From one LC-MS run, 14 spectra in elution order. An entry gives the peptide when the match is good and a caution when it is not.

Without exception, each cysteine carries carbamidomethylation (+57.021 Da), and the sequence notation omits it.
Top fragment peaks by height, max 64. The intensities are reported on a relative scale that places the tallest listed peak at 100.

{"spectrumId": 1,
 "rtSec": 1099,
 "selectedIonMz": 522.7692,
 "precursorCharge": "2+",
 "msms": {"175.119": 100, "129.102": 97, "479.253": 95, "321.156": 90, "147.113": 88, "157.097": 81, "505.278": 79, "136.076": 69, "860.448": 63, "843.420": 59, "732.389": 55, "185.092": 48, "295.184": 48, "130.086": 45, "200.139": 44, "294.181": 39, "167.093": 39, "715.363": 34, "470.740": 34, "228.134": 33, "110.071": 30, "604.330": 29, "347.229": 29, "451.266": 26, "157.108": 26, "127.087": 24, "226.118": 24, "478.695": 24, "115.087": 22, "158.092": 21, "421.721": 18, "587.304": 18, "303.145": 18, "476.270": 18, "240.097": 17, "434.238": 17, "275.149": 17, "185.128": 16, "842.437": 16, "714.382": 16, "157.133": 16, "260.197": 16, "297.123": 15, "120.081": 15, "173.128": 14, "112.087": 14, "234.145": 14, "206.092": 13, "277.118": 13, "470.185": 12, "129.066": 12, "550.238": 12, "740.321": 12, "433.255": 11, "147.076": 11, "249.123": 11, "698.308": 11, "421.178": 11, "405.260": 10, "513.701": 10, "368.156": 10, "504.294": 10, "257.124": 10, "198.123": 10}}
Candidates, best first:
1) SPQQQESLK 0.99
Formula: C43H73N13O17
Calculated mass: 1043.5247 Da
Cleavages seen: 8 of 8
Protein match: BAG family molecular chaperone regulator 2 (BAG2, Q3ZBG5)
Organism: Bos taurus
Matched peaks:
129.102: y1-H2O
130.086: y1-NH3
147.113: y1
157.097: a2
185.092: b2
260.197: y2
347.229: y3
421.721: y7-H2O^2+
470.740: y8-NH3^2+
476.270: y4
479.253: y8^2+
587.304: y5-NH3
604.330: y5
698.308: b6
714.382: y6-H2O
715.363: y6-NH3
732.389: y6
842.437: y7-H2O
843.420: y7-NH3
860.448: y7

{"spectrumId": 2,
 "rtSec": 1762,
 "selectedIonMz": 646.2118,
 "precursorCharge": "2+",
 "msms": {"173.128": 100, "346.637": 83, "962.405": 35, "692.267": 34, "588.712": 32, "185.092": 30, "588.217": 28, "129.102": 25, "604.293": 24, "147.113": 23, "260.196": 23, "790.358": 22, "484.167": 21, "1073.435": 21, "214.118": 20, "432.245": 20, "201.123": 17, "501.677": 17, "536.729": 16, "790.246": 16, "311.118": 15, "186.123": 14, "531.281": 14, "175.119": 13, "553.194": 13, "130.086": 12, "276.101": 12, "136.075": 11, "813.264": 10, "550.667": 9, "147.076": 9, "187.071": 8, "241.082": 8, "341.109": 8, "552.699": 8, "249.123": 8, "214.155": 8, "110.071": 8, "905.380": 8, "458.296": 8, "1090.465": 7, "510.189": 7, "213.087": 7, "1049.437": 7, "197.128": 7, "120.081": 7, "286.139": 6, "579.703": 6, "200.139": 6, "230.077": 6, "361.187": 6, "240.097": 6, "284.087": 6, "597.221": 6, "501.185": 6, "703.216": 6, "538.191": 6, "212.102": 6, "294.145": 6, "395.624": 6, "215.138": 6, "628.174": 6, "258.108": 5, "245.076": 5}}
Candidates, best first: none found
Seems to contain ions of: SIQGDGEGDGDLK/2 at m/z 645.79, with y1 147.113, b2 201.123, y2 260.196, y4 432.245, y6 604.293, y8 790.358, y9 905.380, y10 962.405, y11 1090.465

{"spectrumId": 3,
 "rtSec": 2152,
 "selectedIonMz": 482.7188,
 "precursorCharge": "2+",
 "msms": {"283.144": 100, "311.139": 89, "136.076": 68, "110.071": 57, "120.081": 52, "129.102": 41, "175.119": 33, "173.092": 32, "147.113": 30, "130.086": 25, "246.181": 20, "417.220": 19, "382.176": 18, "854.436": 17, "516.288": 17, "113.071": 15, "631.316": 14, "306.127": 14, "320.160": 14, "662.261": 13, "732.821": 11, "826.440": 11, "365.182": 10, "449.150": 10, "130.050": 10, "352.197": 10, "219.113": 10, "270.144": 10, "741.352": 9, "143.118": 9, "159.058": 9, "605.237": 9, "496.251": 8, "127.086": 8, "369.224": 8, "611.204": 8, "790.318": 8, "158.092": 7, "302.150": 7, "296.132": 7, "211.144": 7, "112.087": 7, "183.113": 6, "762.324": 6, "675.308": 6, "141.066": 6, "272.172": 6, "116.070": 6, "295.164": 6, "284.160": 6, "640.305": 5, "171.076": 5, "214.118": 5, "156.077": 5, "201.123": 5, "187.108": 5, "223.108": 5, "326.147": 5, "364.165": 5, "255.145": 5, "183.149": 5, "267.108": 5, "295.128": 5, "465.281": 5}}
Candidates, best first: no peptide assigned

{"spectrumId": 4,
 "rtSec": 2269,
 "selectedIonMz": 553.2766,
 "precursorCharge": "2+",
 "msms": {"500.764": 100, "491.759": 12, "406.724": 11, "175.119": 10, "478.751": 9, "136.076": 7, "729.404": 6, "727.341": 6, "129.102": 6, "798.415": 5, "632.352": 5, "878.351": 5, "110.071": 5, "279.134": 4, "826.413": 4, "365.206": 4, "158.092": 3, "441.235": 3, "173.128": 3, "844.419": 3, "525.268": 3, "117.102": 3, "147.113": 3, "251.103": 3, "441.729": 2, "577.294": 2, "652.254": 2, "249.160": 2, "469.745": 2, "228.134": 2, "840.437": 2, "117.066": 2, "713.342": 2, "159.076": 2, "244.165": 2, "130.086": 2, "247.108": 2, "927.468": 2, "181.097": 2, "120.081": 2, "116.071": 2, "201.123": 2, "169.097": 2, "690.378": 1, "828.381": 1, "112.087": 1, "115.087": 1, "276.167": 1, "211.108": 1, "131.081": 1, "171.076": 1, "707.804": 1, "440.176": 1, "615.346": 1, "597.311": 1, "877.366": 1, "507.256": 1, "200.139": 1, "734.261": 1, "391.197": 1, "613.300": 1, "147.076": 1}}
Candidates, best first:
1) SAEQITDSVR 0.90
Formula: C44H76N14O19
Calculated mass: 1104.5411 Da
Cleavages seen: 4 of 9
Protein match: Protein SCO2 homolog, mitochondrial (SCO2, A6H784)
Organism: Bos taurus
Matched peaks:
112.087: imm. R-NH3
131.081: a2
158.092: y1-NH3
159.076: b2
175.119: y1
500.764: y9-H2O^2+
577.294: y5
690.378: y6

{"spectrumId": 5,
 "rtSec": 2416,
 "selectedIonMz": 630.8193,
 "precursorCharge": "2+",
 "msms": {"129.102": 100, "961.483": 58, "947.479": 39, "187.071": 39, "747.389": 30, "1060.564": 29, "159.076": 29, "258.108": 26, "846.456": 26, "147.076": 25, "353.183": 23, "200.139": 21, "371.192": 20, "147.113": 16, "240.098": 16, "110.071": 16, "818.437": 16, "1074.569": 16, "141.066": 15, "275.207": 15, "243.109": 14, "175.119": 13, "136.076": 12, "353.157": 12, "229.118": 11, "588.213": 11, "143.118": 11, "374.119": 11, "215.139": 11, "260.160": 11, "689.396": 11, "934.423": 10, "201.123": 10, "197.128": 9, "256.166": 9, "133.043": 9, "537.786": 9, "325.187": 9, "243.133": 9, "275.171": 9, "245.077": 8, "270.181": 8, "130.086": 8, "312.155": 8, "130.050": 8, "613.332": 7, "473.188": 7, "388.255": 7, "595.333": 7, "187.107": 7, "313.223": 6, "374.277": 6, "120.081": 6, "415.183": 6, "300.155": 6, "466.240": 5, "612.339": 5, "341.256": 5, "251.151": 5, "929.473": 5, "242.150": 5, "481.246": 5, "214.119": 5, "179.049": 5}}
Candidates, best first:
1) EGINSEEILEK 0.85
Formula: C53H89N13O22
Calculated mass: 1259.6245 Da
Cleavages seen: 3 of 10
Protein match: Serine/threonine kinase 31 (STK31, A0AAA9TTV1)
Organism: Bos taurus
Matched peaks:
129.102: y1-H2O
130.086: y1-NH3
147.113: y1
159.076: a2
187.071: b2
300.155: b3
481.246: y8^2+
537.786: y9^2+
961.483: y8
1074.569: y9

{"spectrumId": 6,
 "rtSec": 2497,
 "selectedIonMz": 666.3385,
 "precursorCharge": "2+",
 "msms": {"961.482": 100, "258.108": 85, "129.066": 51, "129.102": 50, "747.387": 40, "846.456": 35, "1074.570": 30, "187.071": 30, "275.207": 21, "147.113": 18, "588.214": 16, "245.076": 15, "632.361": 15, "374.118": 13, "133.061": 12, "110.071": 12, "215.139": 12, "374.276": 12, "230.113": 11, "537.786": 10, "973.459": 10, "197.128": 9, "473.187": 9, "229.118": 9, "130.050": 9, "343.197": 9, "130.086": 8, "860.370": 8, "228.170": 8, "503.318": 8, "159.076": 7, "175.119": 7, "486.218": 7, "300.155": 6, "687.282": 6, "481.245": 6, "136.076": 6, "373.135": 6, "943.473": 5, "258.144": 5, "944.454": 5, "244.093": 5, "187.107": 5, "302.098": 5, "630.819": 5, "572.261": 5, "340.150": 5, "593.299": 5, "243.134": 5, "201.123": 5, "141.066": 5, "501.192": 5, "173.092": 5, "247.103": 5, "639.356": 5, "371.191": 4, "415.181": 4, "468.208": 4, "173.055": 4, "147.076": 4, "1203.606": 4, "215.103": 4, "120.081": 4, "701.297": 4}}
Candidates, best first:
1) AGEIDVDEEVKK 0.99
Formula: C56H94N14O23
Calculated mass: 1330.6616 Da
Cleavages seen: 11 of 11
Protein match: Clusterin-like protein 1 (CLUL1, Q3ZRW9)
Organism: Bos taurus
Matched peaks:
129.066: b2
129.102: y1-H2O
130.086: y1-NH3
147.113: y1
159.076: internal GE-CO
187.071: internal GE
187.107: internal DV-CO
201.123: internal ID-CO
215.103: internal DV
215.139: internal EI-CO
228.170: internal VK
229.118: internal ID
230.113: a3
243.134: internal EI
245.076: internal DE
258.108: b3
275.207: y2
300.155: internal GEI
343.197: a4
371.191: b4
374.118: internal DEE
374.276: y3
415.181: internal GEID
468.208: b5-H2O
473.187: internal VDEE
481.245: y8^2+
486.218: b5
503.318: y4
537.786: y9^2+
593.299: y10-H2O^2+
630.819: y11^2+
632.361: y5
747.387: y6
846.456: y7
943.473: y8-H2O
944.454: y8-NH3
961.482: y8
1074.570: y9
1203.606: y10

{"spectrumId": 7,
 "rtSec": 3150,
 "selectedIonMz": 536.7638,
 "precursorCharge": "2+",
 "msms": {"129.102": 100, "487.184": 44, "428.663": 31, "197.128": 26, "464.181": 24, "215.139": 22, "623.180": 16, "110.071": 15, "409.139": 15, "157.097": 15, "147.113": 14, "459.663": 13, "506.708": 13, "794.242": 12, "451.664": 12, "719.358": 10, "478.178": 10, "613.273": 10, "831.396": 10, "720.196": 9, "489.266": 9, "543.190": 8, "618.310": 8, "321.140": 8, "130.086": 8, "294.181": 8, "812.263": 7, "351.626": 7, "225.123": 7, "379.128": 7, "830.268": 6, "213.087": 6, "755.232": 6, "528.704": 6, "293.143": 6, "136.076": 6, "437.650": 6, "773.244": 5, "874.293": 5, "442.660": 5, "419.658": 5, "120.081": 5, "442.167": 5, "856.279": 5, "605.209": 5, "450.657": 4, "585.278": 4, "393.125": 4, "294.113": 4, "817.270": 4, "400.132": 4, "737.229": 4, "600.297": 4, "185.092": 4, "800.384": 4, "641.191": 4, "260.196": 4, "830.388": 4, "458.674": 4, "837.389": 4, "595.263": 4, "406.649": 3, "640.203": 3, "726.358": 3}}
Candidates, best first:
1) [-17.0265]-QLETEDNIK 0.90
Formula: C45H73N11O19
Calculated mass: 1071.5084 Da
Cleavages seen: 6 of 8
Protein match: Retinal-specific phospholipid-transporting ATPase ABCA4 (ABCA4, F1MWM0)
Organism: Bos taurus
Matched peaks:
129.102: y1-H2O
130.086: y1-NH3
147.113: y1
197.128: a2
225.123: b2
260.196: y2
489.266: y4
600.297: y5-H2O
618.310: y5
719.358: y6
830.388: y7-H2O

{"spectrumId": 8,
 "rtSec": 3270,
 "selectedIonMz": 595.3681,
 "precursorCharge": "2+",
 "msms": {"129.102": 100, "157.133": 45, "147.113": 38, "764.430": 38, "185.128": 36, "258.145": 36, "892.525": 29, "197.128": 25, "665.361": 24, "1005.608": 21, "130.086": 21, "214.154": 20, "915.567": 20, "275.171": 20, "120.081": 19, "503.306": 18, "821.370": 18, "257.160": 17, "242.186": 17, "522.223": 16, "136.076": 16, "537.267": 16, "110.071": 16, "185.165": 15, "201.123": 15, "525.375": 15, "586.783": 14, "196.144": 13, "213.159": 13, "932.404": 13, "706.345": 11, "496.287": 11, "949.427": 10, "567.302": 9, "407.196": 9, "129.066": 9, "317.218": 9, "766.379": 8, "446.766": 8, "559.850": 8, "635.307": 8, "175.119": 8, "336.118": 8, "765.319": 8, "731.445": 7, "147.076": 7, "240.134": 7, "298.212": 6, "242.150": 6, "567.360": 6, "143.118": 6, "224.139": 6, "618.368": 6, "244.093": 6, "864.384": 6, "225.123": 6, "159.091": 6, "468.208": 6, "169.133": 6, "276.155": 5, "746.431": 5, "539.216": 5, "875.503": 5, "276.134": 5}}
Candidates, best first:
1) ALLKVKFDQK 0.99
Formula: C56H96N14O14
Calculated mass: 1188.7230 Da
Cleavages seen: 8 of 9
Protein match: Peripherin-2 (PRPH2, P17810)
Organism: Bos taurus
Matched peaks:
120.081: imm. F
129.102: y1-H2O
130.086: y1-NH3
147.113: y1
157.133: a2
185.128: b2
242.186: internal LK
244.093: internal DQ
257.160: y2-H2O
258.145: y2-NH3
275.171: y2
298.212: b3
446.766: y7^2+
503.306: y8^2+
525.375: b5
537.267: y4
559.850: y9^2+
665.361: y5
764.430: y6
875.503: y7-NH3
892.525: y7
915.567: b8
1005.608: y8
Likely also present: QIQDAIDMEK/2 at m/z 595.79, with b2 242.150, y2 276.155, y3 407.196, y4 522.223, y5 635.307, y6 706.345, y7 821.370, y8 949.427

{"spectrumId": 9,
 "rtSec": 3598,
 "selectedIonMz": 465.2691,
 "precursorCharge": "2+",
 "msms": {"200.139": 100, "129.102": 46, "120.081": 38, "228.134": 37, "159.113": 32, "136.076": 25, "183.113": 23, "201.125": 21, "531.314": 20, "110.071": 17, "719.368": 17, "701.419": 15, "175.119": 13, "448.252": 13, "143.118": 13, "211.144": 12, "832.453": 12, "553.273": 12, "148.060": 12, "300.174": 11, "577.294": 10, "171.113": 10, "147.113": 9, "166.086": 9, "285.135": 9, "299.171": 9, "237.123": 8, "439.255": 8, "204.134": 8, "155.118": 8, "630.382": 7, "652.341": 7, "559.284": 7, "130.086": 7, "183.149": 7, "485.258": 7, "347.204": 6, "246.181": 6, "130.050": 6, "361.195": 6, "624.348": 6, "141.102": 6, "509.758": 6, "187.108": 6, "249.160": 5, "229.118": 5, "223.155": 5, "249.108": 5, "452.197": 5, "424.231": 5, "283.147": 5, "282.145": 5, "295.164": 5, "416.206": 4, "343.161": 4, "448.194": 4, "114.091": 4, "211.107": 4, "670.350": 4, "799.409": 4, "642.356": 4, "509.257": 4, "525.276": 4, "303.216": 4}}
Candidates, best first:
1) EVAVGDIVK 0.90
Formula: C41H72N10O14
Calculated mass: 928.5229 Da
Cleavages seen: 5 of 8
Protein match: Phospholipid-transporting ATPase IB (ATP8A2, C7EXK4)
Organism: Bos taurus
Matched peaks:
129.102: y1-H2O
130.086: y1-NH3
147.113: y1
201.125: a2
211.107: b2-H2O
229.118: b2
246.181: y2
282.145: b3-H2O
531.314: y5
630.382: y6
701.419: y7

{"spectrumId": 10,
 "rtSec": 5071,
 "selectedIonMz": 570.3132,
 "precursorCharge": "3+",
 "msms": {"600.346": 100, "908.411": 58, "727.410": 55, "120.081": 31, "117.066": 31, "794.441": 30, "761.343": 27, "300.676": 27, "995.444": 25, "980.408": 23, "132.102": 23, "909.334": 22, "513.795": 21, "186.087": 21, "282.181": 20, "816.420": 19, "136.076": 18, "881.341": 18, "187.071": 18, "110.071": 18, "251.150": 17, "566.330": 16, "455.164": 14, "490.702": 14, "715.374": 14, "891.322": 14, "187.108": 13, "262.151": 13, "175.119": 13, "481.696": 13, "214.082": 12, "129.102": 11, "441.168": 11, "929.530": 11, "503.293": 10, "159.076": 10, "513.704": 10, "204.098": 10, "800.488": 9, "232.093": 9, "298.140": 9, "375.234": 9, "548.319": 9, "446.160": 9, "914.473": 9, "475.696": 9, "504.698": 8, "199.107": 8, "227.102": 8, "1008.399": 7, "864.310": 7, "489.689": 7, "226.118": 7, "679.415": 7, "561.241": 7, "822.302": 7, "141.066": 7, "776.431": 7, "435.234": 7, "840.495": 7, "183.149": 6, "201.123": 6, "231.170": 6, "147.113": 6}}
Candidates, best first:
1) LHTTLLDVTDPQSIR 0.99
Formula: C74H125N21O25
Calculated mass: 1707.9155 Da
Cleavages seen: 10 of 14
Protein match: Retinol dehydrogenase 5 (RDH5, Q27979)
Organism: Bos taurus
Matched peaks:
110.071: imm. H
175.119: y1
251.150: b2
300.676: y5^2+
375.234: y3
435.234: b4-H2O
503.293: y4
548.319: b5-H2O
566.330: b5
600.346: y5
679.415: b6
715.374: y6
776.431: b7-H2O
794.441: b7
816.420: y7

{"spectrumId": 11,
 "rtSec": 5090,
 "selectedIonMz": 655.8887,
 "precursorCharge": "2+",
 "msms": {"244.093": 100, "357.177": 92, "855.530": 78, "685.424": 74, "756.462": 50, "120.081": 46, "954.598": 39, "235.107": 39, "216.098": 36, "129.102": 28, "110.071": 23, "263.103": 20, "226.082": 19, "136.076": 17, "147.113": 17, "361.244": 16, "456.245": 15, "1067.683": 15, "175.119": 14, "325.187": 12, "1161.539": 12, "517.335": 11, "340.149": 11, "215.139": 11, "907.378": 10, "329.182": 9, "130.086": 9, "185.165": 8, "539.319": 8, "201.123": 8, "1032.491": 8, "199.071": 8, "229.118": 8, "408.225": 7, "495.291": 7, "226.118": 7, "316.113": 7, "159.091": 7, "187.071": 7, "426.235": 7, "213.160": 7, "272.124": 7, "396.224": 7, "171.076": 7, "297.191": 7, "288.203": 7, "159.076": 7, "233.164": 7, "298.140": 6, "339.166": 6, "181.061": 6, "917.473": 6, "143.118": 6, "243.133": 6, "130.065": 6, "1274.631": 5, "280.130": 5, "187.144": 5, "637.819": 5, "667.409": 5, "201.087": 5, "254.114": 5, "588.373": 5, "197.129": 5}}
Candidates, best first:
1) NELVVAPAGVTLK 0.99
Formula: C59H103N15O18
Calculated mass: 1309.7606 Da
Cleavages seen: 9 of 12
Protein match: Inosine-5'-monophosphate dehydrogenase 1 (IMPDH1, A0JNA3)
Organism: Bos taurus
Matched peaks:
129.102: y1-H2O
130.086: y1-NH3
147.113: y1
185.165: internal LV-CO
187.144: internal TL-CO
197.129: internal TL-H2O
201.123: internal VT
213.160: internal LV
215.139: internal TL
216.098: a2
226.082: b2-H2O
226.118: internal PAG
243.133: internal EL
244.093: b2
325.187: internal PAGV
329.182: a3
339.166: b3-H2O
340.149: b3-NH3
357.177: b3
361.244: y3
426.235: internal PAGVT
456.245: b4
517.335: y5
539.319: internal PAGVTL
588.373: y6
667.409: y7-H2O
685.424: y7
756.462: y8
855.530: y9
954.598: y10
1067.683: y11

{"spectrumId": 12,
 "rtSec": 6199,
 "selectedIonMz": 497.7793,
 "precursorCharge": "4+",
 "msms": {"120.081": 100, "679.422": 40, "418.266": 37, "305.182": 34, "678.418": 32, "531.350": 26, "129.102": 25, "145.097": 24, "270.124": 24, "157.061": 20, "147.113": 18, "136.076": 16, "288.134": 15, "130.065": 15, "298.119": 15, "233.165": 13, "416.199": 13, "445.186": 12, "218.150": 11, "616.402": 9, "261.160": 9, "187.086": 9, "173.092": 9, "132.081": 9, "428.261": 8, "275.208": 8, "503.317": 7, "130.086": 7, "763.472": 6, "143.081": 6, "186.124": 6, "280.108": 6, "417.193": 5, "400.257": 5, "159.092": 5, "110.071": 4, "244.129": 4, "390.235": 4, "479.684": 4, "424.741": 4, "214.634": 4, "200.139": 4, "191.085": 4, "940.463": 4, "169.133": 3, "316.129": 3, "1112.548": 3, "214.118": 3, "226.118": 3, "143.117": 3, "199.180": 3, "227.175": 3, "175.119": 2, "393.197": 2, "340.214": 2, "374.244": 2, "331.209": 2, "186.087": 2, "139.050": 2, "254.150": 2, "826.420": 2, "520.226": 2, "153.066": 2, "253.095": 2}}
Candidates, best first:
1) TANVVAHGFTNLFILDKK 0.90
Formula: C92H146N24O25
Calculated mass: 1987.0891 Da
Cleavages seen: 8 of 17
Matched peaks:
110.071: imm. H
120.081: imm. F
129.102: y1-H2O
130.086: y1-NH3
145.097: a2
147.113: y1
173.092: b2
275.208: y2
374.244: internal LFI
390.235: y3
503.317: y4
616.402: y5
763.472: y6
1112.548: b11

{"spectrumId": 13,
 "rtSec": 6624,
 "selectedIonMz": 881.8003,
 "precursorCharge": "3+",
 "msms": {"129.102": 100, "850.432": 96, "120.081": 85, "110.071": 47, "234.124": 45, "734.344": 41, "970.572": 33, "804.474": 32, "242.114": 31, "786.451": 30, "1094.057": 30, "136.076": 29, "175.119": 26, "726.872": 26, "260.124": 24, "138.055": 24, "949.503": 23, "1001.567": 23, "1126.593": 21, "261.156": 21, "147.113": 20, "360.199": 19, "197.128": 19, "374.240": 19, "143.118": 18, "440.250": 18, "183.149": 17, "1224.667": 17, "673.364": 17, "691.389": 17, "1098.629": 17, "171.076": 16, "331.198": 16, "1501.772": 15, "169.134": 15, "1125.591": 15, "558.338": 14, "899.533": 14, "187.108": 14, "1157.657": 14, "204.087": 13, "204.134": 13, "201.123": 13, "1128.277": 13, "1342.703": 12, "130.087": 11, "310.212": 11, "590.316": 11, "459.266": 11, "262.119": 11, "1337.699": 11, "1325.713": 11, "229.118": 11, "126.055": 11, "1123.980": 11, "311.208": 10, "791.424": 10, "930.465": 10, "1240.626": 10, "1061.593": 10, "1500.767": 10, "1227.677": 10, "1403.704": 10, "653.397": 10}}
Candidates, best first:
1) KTLNPVFNEQFTFKVPYSELGGK 0.99
Formula: C124H187N29O35
Calculated mass: 2642.3744 Da
Cleavages seen: 11 of 22
Matched peaks:
120.081: imm. F
129.102: y1-H2O
130.087: y1-NH3
136.076: imm. Y
147.113: y1
187.108: y2-NH3
204.134: y2
261.156: y3
374.240: y4
440.250: b4-NH3
590.316: y6
653.397: b6
850.432: y8
949.503: y9
1094.057: y19^2+
1224.667: y11
1240.626: b22-NH3^2+
1325.713: y12

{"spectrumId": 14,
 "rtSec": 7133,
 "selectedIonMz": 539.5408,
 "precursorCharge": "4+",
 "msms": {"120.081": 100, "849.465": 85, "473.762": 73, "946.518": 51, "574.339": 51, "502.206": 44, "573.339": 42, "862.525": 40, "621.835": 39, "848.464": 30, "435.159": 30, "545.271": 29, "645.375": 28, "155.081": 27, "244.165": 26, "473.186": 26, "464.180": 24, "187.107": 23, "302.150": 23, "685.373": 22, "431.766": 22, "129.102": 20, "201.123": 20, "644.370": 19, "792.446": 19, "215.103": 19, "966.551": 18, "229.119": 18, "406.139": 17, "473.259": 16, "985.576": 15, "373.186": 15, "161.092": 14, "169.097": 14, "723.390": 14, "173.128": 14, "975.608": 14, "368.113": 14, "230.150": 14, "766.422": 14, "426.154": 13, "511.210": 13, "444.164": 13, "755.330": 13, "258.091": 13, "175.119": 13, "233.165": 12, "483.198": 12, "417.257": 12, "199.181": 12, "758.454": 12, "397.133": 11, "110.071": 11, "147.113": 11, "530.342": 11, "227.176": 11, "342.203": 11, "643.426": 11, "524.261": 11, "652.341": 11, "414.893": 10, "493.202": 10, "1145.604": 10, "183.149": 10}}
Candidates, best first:
1) KYVFFLDPCNLDLINRK 0.99
Formula: C100H155N25O26S
Calculated mass: 2154.1296 Da
Cleavages seen: 9 of 16
Protein match: Choline transporter-like protein (SLC44A1, A0AAA9T4C9)
Organism: Bos taurus
Matched peaks:
120.081: imm. F
129.102: y1-H2O
147.113: y1
414.893: y10^3+
417.257: y3
530.342: y4
621.835: y10^2+
643.426: y5
685.373: b5
758.454: y6
985.576: y8
1145.604: y9

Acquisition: In terms of species, the sample is from Bos taurus. Limited proteolysis coupled to mass spectrometry (LiP-MS) was used to map structural changes in the rod cyclic nucleotide-gated channel when it binds calmodulin, directly in native bovine rod outer segment membranes. Membrane suspensions were incubated with increasing amounts of calmodulin (0-3 ug) and briefly digested with proteinase K (LiP), or mock-treated with water as trypsin-only controls, in quadruplicates. Rod outer segments in LiP buffer, calmodulin titration, 5 min proteinase K or water, boiled, deoxycholate, TCEP/iodoacetamide, trypsin/Lys-C, C18 cleanup; Easy-nLC 1200 C18 120 min gradient, Orbitrap Exploris 480, 41-window DIA; pooled DDA for library. Sample conditions: material: rod outer segment membranes. Enzymatic digestion was performed using trypsin. These are HCD spectra acquired on Orbitrap Exploris 480.